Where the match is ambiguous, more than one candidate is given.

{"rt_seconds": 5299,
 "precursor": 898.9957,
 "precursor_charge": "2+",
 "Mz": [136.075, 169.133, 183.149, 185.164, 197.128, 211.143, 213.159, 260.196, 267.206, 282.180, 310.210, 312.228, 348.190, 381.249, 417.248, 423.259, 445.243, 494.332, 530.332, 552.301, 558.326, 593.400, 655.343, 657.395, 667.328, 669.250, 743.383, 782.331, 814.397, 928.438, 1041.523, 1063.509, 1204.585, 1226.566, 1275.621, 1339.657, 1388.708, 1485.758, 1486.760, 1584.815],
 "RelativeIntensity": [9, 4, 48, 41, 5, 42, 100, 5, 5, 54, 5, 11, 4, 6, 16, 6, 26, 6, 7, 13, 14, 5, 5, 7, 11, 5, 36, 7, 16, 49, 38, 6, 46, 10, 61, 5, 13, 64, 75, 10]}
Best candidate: VLVPLAYINFDEYIK
ID confidence: very high, 99%
Modified residues: none
Chemical formula: C88H133N17O23
Explained intensity: 91%
Backbone bonds with an ion: 12 of 14
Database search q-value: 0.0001
Neutral mass: 1795.977 Da
Annotation: 136.075 [imm. Y]; 169.133 [int VP-CO]; 183.149 [int PL-CO]; 185.164 [a2+]; 197.128 [int VP]; 211.143 [int PL]; 213.159 [b2+]; 260.196 [y2+]; 282.180 [int PLA]; 310.210 [int LVP]; 312.228 [b3+]; 348.190 [int LAY]; 381.249 [int VPLA]; 423.259 [y3+]; 445.243 [int PLAY]; 552.301 [y4+]; 558.326 [int PLAYI]; 593.400 [b6+]; 667.328 [y5+]; 743.383 [y12++]; 814.397 [y6+]; 928.438 [y7+]; 1041.523 [y8+]; 1204.585 [y9+]; 1275.621 [y10+]; 1388.708 [y11+]; 1485.758 [y12+]; 1486.760 [y12+ 13C]; 1584.815 [y13+]

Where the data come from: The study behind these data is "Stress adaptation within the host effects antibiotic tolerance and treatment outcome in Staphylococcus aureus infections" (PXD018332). Species sampled: Staphylococcus aureus. Digestion of the proteins employed trypsin. Which instrument? Q Exactive.